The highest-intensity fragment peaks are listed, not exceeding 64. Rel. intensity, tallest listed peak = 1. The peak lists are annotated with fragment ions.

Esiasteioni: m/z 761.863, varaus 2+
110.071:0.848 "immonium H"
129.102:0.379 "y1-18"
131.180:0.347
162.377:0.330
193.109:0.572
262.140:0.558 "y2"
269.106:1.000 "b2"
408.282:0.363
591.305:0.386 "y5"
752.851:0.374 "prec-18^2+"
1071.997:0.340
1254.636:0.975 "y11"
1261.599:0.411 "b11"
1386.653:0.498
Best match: HMGTDYKVTIDDK (probable)
Calculated monoisotopic mass: 1521.7133 Da | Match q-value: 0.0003 | Organism: Eubacterium maltosivorans | Neutral mass: 1521.711 Da | Order not shown by the fragments: H1-M2, G3-V8, T9-D11, D12-K13

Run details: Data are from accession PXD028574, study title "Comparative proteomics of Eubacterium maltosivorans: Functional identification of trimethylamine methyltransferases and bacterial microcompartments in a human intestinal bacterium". The sample was obtained from Eubacterium maltosivorans. Cell pellets were sonicated, reduced (DTT), denatured (urea), alkylated (acrylamide), cleaned up by PAC on speedbeads, trypsin-digested overnight; peptides analysed by nanoLC-MS/MS on an Orbitrap Exploris 480. Sample conditions: material: cells; medium: basal medium with 2.5 g/L peptone and 2.5 g/L yeast extract; treatment: carnitine; dose: 20 mM; time: late exponential phase. Peptides were produced with trypsin as the protease. The instrument was Orbitrap Exploris 480, and the fragmentation method was HCD.